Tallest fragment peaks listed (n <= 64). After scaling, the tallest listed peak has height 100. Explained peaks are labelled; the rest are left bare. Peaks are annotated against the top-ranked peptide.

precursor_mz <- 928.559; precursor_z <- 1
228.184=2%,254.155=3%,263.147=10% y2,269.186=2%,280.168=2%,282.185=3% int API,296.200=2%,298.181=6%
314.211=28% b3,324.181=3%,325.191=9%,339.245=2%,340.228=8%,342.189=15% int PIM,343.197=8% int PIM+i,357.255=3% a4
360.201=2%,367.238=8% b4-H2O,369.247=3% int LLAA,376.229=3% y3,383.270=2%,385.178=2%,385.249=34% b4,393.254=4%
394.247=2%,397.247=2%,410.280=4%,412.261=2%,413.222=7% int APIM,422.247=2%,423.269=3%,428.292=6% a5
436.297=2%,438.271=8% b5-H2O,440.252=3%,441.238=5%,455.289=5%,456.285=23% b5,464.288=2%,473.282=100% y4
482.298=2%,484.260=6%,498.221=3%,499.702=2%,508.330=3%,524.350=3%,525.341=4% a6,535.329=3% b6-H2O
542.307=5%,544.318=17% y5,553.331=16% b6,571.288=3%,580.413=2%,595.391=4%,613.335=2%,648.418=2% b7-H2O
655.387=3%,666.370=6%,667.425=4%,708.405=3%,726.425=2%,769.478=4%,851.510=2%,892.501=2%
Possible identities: {"SLLAAPIML": 0.60, "TVLAAPLLM": 0.35}

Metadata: The origin of the sample is Homo sapiens. Conditions of this sample: material: pancreatic islets; clinical group: non-diabetic donor; treatment: none (untreated); extract: HLA class I-bound peptides (W6/32 immunoprecipitation). Data were acquired on peptides that had not been treated with a protease. Spectra from timsTOF SCP.